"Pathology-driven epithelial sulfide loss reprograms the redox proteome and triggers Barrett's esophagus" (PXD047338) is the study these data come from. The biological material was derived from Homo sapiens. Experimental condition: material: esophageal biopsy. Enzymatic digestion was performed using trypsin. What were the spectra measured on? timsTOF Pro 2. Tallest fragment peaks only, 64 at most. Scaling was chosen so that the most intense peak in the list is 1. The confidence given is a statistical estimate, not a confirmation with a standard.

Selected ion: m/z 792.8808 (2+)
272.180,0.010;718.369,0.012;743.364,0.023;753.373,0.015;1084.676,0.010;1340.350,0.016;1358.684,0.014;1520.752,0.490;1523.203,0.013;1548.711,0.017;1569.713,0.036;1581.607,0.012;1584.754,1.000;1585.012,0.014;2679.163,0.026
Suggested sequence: YFNEM[+15.9949]SAQGLRPR, 0.60
Measured neutral mass: 1583.747 Da
What each peak is:
272.180,0.010 (unknown);718.369,0.012 (unknown);743.364,0.023 (unknown);753.373,0.015 (unknown);1084.676,0.010 (unknown);1340.350,0.016 (unknown);1358.684,0.014 (unknown);1520.752,0.490 (unknown);1523.203,0.013 (unknown);1548.711,0.017 (unknown);1569.713,0.036 (unknown);1581.607,0.012 (unknown);1584.754,1.000 (parent);1585.012,0.014 (unknown);2679.163,0.026 (unknown)